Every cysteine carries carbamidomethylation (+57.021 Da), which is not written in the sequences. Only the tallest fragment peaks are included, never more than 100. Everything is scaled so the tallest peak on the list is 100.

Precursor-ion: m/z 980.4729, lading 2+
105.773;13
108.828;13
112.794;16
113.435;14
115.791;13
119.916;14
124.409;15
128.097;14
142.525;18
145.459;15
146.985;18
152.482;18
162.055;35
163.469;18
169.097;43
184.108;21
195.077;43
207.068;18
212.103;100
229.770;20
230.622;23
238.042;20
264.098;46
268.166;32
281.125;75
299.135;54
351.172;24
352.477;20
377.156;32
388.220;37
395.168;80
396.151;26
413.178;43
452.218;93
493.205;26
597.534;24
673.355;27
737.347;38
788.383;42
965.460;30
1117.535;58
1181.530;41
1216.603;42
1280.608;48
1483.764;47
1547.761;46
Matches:
  NPSNPAVVSEIDGEVTM[Oxidation]GK (99%)
Modifications: oxidation on M17
Theoretical neutral mass: 1958.9255 Da
Intensity explained: 72%
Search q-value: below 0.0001
Protein match: DNA-directed RNA polymerase subunit beta' (rpoC, A0A2G9IHY2)
Protein positions: 1165-1183
Order not fixed by the main ion series: N1-P2, P5-V8, S9-E10, I11-D12, E14-V15, M17-K19
Explained peaks:
  169.097 int. PA
  184.108 a2+
  195.077 b2-NH3+
  212.103 b2+
  268.166 int. PAV
  281.125 b3-H2O+
  299.135 b3+
  351.172 y3+
  388.220 y4-CH4SO+
  395.168 b4-H2O+
  396.151 b4-NH3+
  413.178 b4+
  452.218 y4+
  493.205 b5-NH3+
  673.355 y7-CH4SO+
  737.347 y7+
  788.383 y8-CH4SO+
  965.460 y9+
  1117.535 y11-CH4SO+
  1181.530 y11+
  1216.603 y12-CH4SO+
  1280.608 b13+
  1483.764 y15-CH4SO+
  1547.761 y15+

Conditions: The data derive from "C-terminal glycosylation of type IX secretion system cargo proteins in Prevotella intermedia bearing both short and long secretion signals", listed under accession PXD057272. Derived from Prevotella intermedia ATCC 25611 = DSM 20706. Peptides were produced with trypsin as the protease. Instrument | Orbitrap Fusion Lumos.